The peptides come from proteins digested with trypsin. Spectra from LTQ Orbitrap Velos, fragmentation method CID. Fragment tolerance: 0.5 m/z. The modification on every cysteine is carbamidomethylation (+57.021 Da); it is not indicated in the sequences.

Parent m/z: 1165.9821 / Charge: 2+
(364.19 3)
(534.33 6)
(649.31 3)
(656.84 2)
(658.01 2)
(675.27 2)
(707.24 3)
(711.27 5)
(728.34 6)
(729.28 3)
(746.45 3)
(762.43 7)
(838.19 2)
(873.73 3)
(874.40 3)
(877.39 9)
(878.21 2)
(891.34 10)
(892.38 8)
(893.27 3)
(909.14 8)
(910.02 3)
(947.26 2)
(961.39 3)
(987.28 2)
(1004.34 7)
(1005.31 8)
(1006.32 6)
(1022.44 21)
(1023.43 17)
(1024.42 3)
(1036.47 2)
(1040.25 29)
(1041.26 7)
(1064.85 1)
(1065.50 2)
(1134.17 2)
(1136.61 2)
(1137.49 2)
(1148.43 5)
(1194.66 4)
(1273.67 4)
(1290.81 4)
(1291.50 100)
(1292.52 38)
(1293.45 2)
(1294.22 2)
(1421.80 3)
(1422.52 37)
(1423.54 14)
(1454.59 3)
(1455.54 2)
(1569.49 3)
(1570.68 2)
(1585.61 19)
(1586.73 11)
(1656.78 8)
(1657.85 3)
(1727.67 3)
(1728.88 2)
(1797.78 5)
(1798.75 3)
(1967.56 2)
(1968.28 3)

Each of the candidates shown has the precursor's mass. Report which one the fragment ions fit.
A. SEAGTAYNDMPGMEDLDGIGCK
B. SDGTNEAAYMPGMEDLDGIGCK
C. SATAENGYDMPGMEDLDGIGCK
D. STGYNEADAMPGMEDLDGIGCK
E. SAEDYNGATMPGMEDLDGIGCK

Answer: B, SDGTNEAAYMPGMEDLDGIGCK.

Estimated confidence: 99%
Ions assigned:
364.19	y3
534.33	y5
649.31	y6
675.27	b7
728.34	b8-H2O
746.45	b8
762.43	y7
877.39	y8
878.21	y8+i
891.34	b9-H2O
909.14	b9
910.02	b9+i
1022.44	b10-H2O
1040.25	b10
1041.26	b10+i
1273.67	y12-H2O
1291.50	y12
1292.52	y12+i
1422.52	y13
1423.54	y13+i
1454.59	b14
1455.54	b14+i
1569.49	b15
1570.68	b15+i
1585.61	y14
1586.73	y14+i
1656.78	y15
1657.85	y15+i
1727.67	y16
1797.78	b17
1798.75	b17+i